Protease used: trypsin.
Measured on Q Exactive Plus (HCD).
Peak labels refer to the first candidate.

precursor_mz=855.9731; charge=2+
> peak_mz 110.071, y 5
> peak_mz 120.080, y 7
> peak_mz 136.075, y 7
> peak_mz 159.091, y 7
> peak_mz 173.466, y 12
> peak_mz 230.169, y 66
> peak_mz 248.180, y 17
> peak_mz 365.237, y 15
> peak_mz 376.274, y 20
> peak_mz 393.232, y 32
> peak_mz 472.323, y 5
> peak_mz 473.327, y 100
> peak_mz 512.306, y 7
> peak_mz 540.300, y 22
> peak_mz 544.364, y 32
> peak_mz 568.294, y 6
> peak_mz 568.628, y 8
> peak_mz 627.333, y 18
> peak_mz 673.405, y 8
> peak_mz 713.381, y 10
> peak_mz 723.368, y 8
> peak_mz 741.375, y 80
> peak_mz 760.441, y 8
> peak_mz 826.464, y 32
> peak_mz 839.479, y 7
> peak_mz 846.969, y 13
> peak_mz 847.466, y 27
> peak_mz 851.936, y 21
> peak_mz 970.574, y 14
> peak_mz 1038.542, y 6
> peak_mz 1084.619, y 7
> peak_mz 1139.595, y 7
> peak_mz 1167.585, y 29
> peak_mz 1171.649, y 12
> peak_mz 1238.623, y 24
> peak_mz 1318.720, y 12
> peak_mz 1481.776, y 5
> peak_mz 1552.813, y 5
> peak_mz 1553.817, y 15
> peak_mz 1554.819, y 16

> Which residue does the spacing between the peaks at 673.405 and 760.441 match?
A gap of 87.036 fits serine (S), residue mass 87.032.

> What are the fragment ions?
376.274 [y1], 473.327 [y2], 544.364 [y3], 673.405 [y4], 760.441 [y5], 970.574 [y7], 1084.619 [y8], 1171.649 [y9], 1318.720 [y10], 393.232 [b1], 540.300 [b2], 627.333 [b3], 741.375 [b4], 1038.542 [b7], 1167.585 [b8], 1238.623 [b9], 839.479 [y6-H2O], 723.368 [b4-H2O], 365.237 [a1], 512.306 [a2], 713.381 [a4], 1139.595 [a8], 846.969 [precursor-H2O++], 847.466 [precursor-NH3++], 120.080 [immonium F], 136.075 [immonium Y], 230.169 [tag ion]

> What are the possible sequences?
(+229.16)-YFSNLPSEAPK(+229.16) [high, 99%]

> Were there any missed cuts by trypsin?
No.

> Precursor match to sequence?
-4.5 ppm, based on a calculated m/z of 855.9770.